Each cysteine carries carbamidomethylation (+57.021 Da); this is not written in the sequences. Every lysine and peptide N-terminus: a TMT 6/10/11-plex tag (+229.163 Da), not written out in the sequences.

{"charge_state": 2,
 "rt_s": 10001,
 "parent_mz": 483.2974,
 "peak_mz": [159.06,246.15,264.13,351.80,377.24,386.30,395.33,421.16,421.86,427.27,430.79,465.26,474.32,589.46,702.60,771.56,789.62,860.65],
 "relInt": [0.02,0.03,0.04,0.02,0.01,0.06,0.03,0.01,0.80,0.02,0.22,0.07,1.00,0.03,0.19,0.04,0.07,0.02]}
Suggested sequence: VFLISAS, strong, 90% / VFLLSAS, very weak, 10%
I/L variants: identical fragment masses.
PTMs: only the fixed ones | Molecular formula: C43[13C]4H77N8[15N]O12 | Mass error: +0.6 ppm | Explained intensity: 54% | Cleavages seen: 4 of 6 | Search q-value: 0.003 | Termini: one end was not made by the enzyme
Peak labels (best match):
246.15 y3-H2O
264.13 y3
377.24 y4
474.32 prec-H2O^2
589.46 b3
702.60 b4
771.56 b5-H2O
789.62 b5
860.65 b6

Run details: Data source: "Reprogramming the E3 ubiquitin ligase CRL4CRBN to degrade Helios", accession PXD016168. Biological source: Homo sapiens. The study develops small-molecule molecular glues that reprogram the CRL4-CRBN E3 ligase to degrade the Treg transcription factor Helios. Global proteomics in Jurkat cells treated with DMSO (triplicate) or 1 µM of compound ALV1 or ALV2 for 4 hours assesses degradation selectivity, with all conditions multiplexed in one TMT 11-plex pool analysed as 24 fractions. Sample conditions: run type: fraction series; strain: Jurkat; material: cells; health: T-cell acute lymphoblastic leukemia cell line; time: 4 hours; tmt channels: vehicle (DMSO) x3, ALV1 1 µM, ALV2 1 µM; fraction: 19. Protein cleavage by trypsin. For these measurements the instrument was Orbitrap Fusion Lumos and fragmentation was done by CID. Fragment masses are of low resolution, good to about 0.5 m/z.